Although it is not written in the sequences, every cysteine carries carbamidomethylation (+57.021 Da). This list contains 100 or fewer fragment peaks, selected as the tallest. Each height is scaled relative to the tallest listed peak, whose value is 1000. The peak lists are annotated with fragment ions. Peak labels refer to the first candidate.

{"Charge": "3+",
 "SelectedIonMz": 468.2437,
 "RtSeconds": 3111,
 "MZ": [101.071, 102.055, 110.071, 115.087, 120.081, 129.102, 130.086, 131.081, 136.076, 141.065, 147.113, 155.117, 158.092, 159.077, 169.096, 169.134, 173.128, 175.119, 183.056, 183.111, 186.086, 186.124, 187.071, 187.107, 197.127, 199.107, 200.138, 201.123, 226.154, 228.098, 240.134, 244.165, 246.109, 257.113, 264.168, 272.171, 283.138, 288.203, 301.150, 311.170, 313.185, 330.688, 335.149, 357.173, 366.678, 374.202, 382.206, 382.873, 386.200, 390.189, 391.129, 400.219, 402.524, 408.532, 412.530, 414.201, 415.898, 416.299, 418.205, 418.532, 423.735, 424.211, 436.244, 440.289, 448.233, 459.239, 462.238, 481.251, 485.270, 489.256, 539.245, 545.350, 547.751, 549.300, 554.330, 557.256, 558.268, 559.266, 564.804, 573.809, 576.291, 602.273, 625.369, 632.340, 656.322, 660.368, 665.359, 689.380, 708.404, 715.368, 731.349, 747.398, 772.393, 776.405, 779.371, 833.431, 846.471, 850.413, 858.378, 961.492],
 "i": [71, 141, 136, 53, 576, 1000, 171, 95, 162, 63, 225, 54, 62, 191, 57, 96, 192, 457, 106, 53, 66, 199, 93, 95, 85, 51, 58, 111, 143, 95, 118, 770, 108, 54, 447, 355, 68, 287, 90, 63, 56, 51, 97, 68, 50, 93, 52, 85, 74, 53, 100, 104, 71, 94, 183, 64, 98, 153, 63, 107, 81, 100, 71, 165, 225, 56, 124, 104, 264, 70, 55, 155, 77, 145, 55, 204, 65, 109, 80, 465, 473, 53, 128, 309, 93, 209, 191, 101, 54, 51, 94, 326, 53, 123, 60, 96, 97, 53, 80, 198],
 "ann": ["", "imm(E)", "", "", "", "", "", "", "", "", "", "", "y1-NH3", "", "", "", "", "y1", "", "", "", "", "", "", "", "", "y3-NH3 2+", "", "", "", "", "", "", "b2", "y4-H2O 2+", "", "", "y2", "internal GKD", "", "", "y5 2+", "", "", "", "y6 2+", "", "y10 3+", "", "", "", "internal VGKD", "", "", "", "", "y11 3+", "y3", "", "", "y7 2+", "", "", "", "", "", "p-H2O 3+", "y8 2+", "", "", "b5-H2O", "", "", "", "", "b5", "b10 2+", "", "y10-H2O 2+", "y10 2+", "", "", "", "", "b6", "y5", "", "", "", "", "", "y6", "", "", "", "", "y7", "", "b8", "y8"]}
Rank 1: [Formyl]-EVGKDVSDEKLR
Match probability: 0.85
Alternatives: -
Molecular formula: C58H99N17O23
Calculated mass: 1401.7100 Da
Mass error: -0.5 ppm
Explained intensity: 30%
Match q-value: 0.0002
Organism: Mus musculus
Observed mass: 1401.709 Da
Order not shown by the fragments: G3-K4

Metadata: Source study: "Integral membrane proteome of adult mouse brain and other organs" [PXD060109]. The sample is from Mus musculus. Proteolysis was carried out with trypsin.